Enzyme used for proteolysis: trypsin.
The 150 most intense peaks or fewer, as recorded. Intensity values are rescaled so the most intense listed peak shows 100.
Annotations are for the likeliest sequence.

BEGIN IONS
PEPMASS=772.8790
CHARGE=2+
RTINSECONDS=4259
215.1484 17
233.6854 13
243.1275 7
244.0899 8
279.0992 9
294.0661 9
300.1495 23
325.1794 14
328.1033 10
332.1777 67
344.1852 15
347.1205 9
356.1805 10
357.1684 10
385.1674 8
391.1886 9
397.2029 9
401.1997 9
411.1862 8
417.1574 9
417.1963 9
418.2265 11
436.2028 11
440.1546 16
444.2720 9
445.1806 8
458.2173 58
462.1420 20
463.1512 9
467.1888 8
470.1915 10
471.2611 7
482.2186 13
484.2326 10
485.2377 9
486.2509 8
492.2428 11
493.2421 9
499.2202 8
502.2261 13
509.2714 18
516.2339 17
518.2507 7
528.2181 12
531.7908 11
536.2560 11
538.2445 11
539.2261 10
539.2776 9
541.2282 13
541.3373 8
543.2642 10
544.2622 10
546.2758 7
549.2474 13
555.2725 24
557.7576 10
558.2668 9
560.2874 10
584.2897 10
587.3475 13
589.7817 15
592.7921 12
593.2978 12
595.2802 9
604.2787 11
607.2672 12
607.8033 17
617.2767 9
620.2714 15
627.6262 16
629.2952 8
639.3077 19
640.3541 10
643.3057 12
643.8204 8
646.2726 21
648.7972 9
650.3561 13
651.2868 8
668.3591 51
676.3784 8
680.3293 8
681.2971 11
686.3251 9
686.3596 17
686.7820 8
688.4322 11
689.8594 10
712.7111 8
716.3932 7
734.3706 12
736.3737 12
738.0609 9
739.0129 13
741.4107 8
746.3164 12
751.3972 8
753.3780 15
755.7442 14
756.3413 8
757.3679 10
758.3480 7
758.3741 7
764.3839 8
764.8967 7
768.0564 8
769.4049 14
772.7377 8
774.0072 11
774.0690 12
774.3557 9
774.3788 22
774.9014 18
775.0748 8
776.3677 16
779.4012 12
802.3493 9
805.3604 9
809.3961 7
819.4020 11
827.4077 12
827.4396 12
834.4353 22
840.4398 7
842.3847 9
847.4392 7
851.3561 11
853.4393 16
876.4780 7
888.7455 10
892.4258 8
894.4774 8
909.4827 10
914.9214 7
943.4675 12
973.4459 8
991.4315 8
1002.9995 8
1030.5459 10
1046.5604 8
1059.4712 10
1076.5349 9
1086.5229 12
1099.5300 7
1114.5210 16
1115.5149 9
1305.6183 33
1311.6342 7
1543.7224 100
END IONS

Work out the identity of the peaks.
y3 +AEI (332.1777), y5 +EV (560.2874), y7 +TD (776.3677), b3 +TLE (344.1852), b4 +N (458.2173), b5 +P (555.2725), b6 +L (668.3591), b7 +T (769.4049), b10 +TDE (1114.5210), y7-H2O (758.3480), b5-NH3 (538.2445), b6-H2O (650.3561), b7-H2O (751.3972), b8-NH3 (853.4393), a7 (741.4107), a10 (1086.5229), p-NH3^2+ (764.3839), b10 isotope (1115.5149)

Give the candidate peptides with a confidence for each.
TLENPLTTDEVAEI
Probability correct: 99%
Other possibilities: none

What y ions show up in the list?
y3, y5 and y7.

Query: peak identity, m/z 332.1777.
Ion y3 is the peak at m/z 332.1777: the last 3 residues (AEI), charge 1+.

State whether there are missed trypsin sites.
Missed cleavages: none.